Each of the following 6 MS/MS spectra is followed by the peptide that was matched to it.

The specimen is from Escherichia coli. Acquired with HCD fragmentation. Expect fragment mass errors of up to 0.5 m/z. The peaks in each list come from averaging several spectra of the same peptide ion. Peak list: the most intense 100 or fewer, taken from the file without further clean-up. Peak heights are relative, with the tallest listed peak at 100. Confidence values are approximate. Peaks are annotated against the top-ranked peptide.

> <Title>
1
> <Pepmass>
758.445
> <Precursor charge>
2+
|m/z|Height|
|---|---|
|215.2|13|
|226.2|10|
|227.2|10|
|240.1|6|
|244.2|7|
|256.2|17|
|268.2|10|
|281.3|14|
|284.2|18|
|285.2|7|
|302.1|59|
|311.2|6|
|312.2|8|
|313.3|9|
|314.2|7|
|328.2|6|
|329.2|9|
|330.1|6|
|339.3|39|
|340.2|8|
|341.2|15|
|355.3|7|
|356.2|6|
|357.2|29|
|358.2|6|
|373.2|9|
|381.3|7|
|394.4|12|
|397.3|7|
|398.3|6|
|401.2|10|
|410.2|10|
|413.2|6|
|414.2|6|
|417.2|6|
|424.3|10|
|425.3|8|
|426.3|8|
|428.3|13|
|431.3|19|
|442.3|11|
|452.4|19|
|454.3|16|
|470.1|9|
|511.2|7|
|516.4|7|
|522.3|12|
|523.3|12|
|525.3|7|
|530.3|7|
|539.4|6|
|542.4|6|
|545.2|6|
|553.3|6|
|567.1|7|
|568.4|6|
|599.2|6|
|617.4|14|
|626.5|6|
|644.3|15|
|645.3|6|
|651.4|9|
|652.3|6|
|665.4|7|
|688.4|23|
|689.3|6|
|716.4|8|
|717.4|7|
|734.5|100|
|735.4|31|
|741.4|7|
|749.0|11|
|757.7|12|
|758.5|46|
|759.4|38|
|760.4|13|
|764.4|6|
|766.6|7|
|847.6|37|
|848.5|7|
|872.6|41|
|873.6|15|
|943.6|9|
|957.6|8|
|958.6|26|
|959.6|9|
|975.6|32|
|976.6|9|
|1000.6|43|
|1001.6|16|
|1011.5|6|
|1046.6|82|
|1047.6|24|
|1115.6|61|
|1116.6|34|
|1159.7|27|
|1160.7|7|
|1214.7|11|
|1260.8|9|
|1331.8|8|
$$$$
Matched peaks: 516.4 (y5) | 847.6 (y8) | 424.3 (y8^2) | 975.6 (y9) | 1046.6 (y10) | 1159.7 (y11) | 1260.8 (y12) | 1331.8 (y13) | 256.2 (b3) | 357.2 (b4) | 1000.6 (b10) | 957.6 (y9-18) | 958.6 (y9-17) | 339.3 (b4-18) | 452.4 (b5-18) | 523.3 (b6-18) | 651.4 (b7-18) | 329.2 (a4) | 442.3 (a5) | 358.2 (b4 M+1) | 848.5 (y8 M+1) | 959.6 (y9-17 M+1) | 976.6 (y9 M+1) | 1001.6 (b10 M+1) | 1047.6 (y10 M+1) | 1160.7 (y11 M+1)
ID: LAATIAQL[+6.0201]PDQIGAK
P(correct): 0.98
Modified residues: a heavy SILAC label on L8 | Theoretical neutral mass: 1514.8764 Da | Explained intensity: 34% | From protein: Ribose import binding protein RbsB (rbsB, P02925) | Residues: 254-268

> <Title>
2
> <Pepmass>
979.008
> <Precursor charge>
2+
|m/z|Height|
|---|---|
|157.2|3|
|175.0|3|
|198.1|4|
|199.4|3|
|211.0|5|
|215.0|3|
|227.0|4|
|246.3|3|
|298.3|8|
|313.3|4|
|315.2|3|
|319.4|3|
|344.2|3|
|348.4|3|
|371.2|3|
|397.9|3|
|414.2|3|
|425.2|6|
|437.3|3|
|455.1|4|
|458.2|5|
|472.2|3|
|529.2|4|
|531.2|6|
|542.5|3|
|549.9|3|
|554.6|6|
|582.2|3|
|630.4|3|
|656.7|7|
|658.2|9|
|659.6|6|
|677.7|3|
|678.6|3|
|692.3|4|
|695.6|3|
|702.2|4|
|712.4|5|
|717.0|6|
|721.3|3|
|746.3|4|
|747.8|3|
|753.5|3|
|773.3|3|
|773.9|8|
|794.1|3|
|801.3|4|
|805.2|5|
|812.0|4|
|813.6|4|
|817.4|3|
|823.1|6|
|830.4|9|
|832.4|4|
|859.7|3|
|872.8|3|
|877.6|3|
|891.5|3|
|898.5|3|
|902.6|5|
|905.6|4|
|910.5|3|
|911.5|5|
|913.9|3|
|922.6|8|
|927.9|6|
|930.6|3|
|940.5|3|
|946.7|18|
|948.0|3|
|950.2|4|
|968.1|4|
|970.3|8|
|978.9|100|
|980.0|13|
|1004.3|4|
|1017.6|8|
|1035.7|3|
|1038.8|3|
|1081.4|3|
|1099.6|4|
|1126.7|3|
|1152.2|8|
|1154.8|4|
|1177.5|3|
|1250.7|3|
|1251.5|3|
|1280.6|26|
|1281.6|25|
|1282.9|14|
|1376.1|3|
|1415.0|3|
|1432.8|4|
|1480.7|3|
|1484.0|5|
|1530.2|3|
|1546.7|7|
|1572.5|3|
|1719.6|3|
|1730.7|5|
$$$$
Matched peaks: 175.0 (y1) | 246.3 (y2) | 531.2 (y5) | 1017.6 (y8) | 1154.8 (y9) | 1432.8 (y11) | 717.0 (y11^2) | 1546.7 (y12) | 773.9 (y12^2) | 830.4 (y13^2) | 1730.7 (y14) | 298.3 (b3) | 940.5 (b8) | 1126.7 (b9) | 157.2 (y1-18) | 970.3 (parent-18^2)
ID: ILALNYDHWHYSVVAR
P(correct): 0.99
Modified residues: none | Theoretical neutral mass: 1956.0006 Da | Explained intensity: 15% | From protein: Nucleoside-specific channel-forming protein Tsx (tsx, P0A927) | Residues: 241-256

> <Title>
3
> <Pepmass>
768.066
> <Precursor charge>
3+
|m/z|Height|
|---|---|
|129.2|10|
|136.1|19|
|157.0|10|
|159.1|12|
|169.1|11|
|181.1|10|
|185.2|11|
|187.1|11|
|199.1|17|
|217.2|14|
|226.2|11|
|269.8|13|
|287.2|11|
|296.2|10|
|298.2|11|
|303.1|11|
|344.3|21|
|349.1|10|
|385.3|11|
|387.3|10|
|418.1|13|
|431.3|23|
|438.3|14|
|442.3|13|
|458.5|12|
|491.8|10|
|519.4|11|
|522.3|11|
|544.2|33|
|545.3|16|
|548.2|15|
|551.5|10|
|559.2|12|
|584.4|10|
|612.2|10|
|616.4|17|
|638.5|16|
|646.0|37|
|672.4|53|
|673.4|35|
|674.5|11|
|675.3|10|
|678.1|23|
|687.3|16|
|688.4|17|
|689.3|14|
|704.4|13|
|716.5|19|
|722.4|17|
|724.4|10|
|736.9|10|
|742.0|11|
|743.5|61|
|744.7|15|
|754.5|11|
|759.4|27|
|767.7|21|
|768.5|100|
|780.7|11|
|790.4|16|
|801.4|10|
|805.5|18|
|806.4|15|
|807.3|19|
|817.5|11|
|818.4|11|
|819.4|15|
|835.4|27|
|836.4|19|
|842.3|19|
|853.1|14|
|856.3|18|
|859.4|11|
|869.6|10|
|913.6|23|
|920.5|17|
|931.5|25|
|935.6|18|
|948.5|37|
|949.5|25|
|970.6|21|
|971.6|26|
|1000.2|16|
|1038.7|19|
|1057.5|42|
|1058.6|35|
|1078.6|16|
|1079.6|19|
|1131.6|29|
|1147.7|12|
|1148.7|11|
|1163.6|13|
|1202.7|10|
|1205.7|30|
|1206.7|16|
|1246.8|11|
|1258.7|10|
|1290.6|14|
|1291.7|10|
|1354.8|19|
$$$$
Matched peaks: 303.1 (y2) | 431.3 (y3) | 672.4 (y5) | 743.5 (y6) | 913.6 (y8) | 970.6 (y9) | 1354.8 (y13) | 678.1 (y13^2) | 722.4 (b6) | 835.4 (b7) | 948.5 (b8) | 780.7 (b15^2) | 818.4 (b7-17) | 931.5 (b8-17) | 920.5 (a8) | 136.1 (imm(Y)) | 744.7 (y6 M+1) | 949.5 (b8 M+1)
ID: E[-18.0106]FN[+0.9840]GYQIIPTVSGGLAQIQQR
P(correct): 0.99
Modified residues: cyclisation to pyroglutamate on E1 and deamidation on N3 | Theoretical neutral mass: 2301.1753 Da | Explained intensity: 24% | From protein: Intermembrane transport protein PqiB (pqiB, P43671) | Residues: 400-420

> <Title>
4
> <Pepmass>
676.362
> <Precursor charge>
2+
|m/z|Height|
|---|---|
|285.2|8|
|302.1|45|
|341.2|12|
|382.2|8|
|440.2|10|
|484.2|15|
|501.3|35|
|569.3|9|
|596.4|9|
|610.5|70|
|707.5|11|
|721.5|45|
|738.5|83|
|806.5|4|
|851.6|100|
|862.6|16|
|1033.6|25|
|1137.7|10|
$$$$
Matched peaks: 610.5 (y6) | 738.5 (y7) | 851.6 (y8) | 302.1 (b3) | 501.3 (b5) | 721.5 (y7-17) | 1033.6 (y10-17) | 285.2 (b3-17) | 484.2 (b5-17) | 596.4 (b6-18)
ID: DGEQALQASL[+6.0201]SVK
P(correct): 0.90
Modified residues: a heavy SILAC label on L10 | Theoretical neutral mass: 1350.7086 Da | Explained intensity: 84% | From protein: 2-isopropylmalate synthase (leuA, P09151) | Residues: 14-26

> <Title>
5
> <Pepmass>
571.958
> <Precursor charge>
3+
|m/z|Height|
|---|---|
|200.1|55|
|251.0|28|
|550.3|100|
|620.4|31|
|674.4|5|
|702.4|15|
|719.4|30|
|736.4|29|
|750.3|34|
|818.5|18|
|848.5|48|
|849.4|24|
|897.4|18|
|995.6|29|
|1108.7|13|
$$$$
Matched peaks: 550.3 (y4) | 848.5 (y7) | 995.6 (y8) | 1108.7 (y9) | 719.4 (b6) | 702.4 (b6-17) | 200.1 (a2) | 849.4 (y7 M+1)
ID: NISYQLFINAPYDR
P(correct): 0.90
Modified residues: none | Theoretical neutral mass: 1712.8522 Da | Explained intensity: 66% | From protein: Intermembrane transport protein PqiB (pqiB, P43671) | Residues: 197-210

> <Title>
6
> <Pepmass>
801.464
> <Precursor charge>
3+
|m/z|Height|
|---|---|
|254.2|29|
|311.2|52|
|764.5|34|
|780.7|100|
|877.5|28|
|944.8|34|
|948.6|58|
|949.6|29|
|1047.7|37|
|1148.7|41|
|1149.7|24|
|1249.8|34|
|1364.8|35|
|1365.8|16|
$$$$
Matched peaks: 764.5 (y7) | 877.5 (y8) | 948.6 (y9) | 1047.7 (y10) | 1148.7 (y11) | 1249.8 (y12) | 780.7 (y15^2) | 944.8 (y18^2) | 949.6 (y9 M+1) | 1149.7 (y11 M+1)
ID: AC[+57.0215]IGIITNPVNTTVAIAAEVL[+6.0201]KK
P(correct): 0.90
Modified residues: carbamidomethylation on C2 and a heavy SILAC label on L21 | Theoretical neutral mass: 2401.3710 Da | Explained intensity: 76% | From protein: Malate dehydrogenase (mdh, P61889) | Residues: 112-134